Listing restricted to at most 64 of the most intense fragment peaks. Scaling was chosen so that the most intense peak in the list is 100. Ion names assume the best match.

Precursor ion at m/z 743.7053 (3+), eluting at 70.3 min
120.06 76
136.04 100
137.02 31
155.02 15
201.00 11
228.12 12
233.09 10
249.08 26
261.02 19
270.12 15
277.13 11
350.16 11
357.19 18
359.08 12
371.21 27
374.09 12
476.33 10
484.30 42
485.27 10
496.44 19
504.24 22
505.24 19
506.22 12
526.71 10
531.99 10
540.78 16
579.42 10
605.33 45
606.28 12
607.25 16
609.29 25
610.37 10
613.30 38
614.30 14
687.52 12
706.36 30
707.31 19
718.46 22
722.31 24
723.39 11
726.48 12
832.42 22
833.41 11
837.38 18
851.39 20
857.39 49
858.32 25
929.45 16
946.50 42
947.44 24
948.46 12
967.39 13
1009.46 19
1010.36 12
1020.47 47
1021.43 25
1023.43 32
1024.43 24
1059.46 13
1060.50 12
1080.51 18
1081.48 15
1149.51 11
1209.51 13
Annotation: {"155.02": "y1", "270.12": "y2", "371.21": "y3", "484.30": "y4", "613.30": "y5", "857.39": "y7", "1020.47": "y8", "1149.51": "y9", "706.36": "y18^3", "609.29": "b5", "722.31": "b6", "851.39": "b7", "1009.46": "b9", "1080.51": "b10", "540.78": "b10^2", "1209.51": "b11", "605.33": "b11^2", "496.44": "b9-18^2", "136.04": "immonium Y", "485.27": "y4 M+1", "610.37": "b5 M+1", "614.30": "y5 M+1", "723.39": "b6 M+1", "858.32": "y7 M+1", "1010.36": "b9 M+1", "1021.43": "y8 M+1", "1081.48": "b10 M+1"}
Putative peptide: ILNHMIETGAEYIMELTDK[Label:13C(6)15N(2)]
Posterior probability: 99%
Mods: a heavy SILAC label on K19
Molecular formula: C91[13C]6H157N21[15N]2O32S2
Theoretical neutral mass: 2228.0948 Da
Mass error: -0.3 ppm
Explained intensity: 51%
Backbone bonds with an ion: 13 of 18
Source protein: UTP--glucose-1-phosphate uridylyltransferase (UGP1, P32861)
Neutral mass: 2228.094 Da
Residues the ladder does not order: L2-M5, T8-G9, I13-M14

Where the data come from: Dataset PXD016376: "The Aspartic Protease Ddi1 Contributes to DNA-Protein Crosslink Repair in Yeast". Taxon: Saccharomyces cerevisiae. Conditions of this sample: material: chromatin fraction. Proteins were digested with trypsin. MS2 spectra: HCD, acquired on Orbitrap Fusion. Low-resolution MS/MS; allow 0.5 m/z on fragment masses.